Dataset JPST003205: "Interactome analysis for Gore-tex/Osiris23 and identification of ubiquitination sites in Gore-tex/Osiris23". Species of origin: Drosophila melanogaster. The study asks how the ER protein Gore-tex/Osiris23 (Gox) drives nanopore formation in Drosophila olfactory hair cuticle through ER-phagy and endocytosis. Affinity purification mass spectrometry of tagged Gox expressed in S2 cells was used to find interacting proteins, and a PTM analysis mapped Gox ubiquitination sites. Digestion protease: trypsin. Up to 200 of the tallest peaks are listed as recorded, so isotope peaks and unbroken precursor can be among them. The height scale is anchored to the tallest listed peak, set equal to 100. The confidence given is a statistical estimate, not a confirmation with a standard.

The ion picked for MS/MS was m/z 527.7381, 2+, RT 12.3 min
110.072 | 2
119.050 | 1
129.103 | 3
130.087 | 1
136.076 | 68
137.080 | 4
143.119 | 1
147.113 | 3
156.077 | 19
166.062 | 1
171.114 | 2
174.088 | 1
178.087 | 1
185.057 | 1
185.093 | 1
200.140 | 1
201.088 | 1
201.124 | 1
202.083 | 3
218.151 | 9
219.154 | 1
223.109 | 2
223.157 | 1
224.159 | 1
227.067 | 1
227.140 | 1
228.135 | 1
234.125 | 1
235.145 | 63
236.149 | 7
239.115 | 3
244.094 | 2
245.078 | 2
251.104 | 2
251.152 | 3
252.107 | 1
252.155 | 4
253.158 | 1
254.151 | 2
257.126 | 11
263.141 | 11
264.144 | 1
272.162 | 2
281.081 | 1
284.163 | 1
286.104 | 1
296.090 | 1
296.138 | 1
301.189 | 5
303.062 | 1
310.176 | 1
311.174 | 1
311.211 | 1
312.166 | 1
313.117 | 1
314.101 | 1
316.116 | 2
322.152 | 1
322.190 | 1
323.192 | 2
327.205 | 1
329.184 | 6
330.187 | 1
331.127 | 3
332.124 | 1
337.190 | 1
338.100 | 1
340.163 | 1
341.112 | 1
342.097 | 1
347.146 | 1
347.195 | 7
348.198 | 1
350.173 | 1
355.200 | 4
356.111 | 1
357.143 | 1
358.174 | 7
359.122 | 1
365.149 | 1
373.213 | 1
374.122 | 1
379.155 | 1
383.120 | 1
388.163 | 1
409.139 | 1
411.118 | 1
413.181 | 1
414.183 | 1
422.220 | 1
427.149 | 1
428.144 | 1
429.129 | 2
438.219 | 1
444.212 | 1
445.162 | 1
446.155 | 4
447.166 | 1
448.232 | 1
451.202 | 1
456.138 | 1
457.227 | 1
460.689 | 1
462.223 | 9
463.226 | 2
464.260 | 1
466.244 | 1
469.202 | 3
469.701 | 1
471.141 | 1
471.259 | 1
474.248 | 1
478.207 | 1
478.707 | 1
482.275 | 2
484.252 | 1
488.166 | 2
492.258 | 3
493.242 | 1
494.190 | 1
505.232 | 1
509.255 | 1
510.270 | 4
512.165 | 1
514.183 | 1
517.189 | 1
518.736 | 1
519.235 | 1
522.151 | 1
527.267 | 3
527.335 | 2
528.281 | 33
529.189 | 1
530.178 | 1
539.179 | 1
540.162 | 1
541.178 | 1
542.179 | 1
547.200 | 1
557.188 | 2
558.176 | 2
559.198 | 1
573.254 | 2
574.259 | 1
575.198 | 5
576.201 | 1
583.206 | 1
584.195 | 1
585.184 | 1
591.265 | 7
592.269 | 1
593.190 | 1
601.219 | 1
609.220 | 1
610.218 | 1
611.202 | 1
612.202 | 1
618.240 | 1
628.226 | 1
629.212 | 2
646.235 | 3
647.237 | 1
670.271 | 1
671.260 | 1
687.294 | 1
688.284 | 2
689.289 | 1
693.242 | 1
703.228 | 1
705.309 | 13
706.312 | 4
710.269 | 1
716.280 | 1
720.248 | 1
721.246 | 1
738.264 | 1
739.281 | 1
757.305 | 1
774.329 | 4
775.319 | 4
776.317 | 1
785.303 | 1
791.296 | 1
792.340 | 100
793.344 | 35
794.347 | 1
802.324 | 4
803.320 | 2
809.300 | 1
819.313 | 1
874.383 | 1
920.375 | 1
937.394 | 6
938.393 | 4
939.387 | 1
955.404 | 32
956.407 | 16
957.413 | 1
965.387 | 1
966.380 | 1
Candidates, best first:
1) VYSNEDEAK [high]
Mods: none | Chemical formula: C44H67N11O19 | Explained intensity: 70% | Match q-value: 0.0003 | Protein match: Elongation factor 1-gamma (eEF1gamma, Q9NJH0) | Protein positions: 292-300
Peak annotations:
147.113  y1
218.151  y2
347.195  y3
462.223  y4
591.265  y5
296.138  y5²⁺
705.309  y6
792.340  y7
955.404  y8
478.207  y8²⁺
263.141  b2
350.173  b3
129.103  y1-H2O
130.087  y1-NH3
200.140  y2-H2O
201.124  y2-NH3
329.184  y3-H2O
444.212  y4-H2O
573.254  y5-H2O
687.294  y6-H2O
688.284  y6-NH3
774.329  y7-H2O
775.319  y7-NH3
388.163  y7-NH3²⁺
937.394  y8-H2O
469.202  y8-H2O²⁺
819.313  b7-H2O
235.145  a2
518.736  precursor-H2O²⁺
174.088  internal SN-CO
201.088  internal EA
202.083  internal SN
223.109  internal YS-CO
227.067  internal ED-H2O
244.094  internal NE
245.078  internal ED
251.104  internal YS
313.117  internal SNE-H2O
316.116  internal DEA
331.127  internal SNE
341.112  internal NED-H2O
356.111  internal EDE-H2O
359.122  internal NED
365.149  internal YSN
374.122  internal EDE
445.162  internal EDEA
446.155  internal SNED
488.166  internal NEDE
494.190  internal YSNE
136.076  immonium Y
137.080  immonium Y 13C
219.154  y2 13C
236.149  a2 13C
252.107  internal YS 13C
264.144  b2 13C
330.187  y3-H2O 13C
348.198  y3 13C
463.226  y4 13C
469.701  y8-H2O²⁺ 13C
478.707  y8²⁺ 13C
519.235  precursor-H2O²⁺ 13C
574.259  y5-H2O 13C
592.269  y5 13C
689.289  y6-NH3 13C
706.312  y6 13C
776.317  y7-NH3 13C
793.344  y7 13C
794.347  y7 13C2
938.393  y8-H2O 13C
956.407  y8 13C
957.413  y8 13C2